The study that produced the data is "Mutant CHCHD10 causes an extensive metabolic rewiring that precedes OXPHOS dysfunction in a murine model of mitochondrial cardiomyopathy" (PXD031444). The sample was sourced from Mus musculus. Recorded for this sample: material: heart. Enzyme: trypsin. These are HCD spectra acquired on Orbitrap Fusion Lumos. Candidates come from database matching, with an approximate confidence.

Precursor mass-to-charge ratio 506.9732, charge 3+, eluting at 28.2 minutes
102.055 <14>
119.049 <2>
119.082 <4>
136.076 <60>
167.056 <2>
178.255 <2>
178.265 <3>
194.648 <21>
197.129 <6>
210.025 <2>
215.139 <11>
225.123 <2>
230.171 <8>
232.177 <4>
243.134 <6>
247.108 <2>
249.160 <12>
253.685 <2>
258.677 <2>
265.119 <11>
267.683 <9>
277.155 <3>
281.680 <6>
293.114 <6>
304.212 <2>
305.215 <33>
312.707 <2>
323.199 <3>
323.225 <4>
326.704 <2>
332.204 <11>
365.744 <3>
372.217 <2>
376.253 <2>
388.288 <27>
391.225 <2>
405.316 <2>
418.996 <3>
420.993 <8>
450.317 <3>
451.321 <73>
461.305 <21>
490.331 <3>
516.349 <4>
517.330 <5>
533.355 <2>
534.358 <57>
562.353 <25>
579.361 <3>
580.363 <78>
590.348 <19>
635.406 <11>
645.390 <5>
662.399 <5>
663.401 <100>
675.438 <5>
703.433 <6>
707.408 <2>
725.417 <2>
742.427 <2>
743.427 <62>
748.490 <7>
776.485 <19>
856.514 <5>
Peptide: TK[+304.2071]ELYEK[+304.2071], probability 95%
Modified residues: a TMTpro tag on K2 and a TMTpro tag on K7 | Chemical formula: C57[13C]14H117N11[15N]4O20 | Theoretical neutral mass: 1517.8950 Da | Precursor mass error: +1.8 ppm | Backbone bonds with an ion: 5 of 6 | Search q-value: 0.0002 | Protein match: Titin (Ttn, A2ASS6) | Residues: 33033-33039 | Taxon: Mus musculus | Measured neutral mass: 1517.898 Da | Stretches of unproven order: T1-K2
Identified fragments:
451.321 y1
580.363 y2
743.427 y3
372.217 y3^2+
856.514 y4
534.358 b2
267.683 b2^2+
663.401 b3
332.204 b3^2+
776.485 b4
562.353 y2-H2O
281.680 y2-H2O^2+
725.417 y3-H2O
516.349 b2-H2O
517.330 b2-NH3
258.677 b2-H2O^2+
645.390 b3-H2O
323.199 b3-H2O^2+
635.406 a3
748.490 a4
215.139 internal-EL-CO
225.123 internal-EL-H2O
243.134 internal-EL
249.160 internal-LY-CO
265.119 internal-YE-CO
277.155 internal-LY
293.114 internal-YE
675.438 internal-K[+304.2071]EL
102.055 E immonium
136.076 Y immonium
305.215 tag ion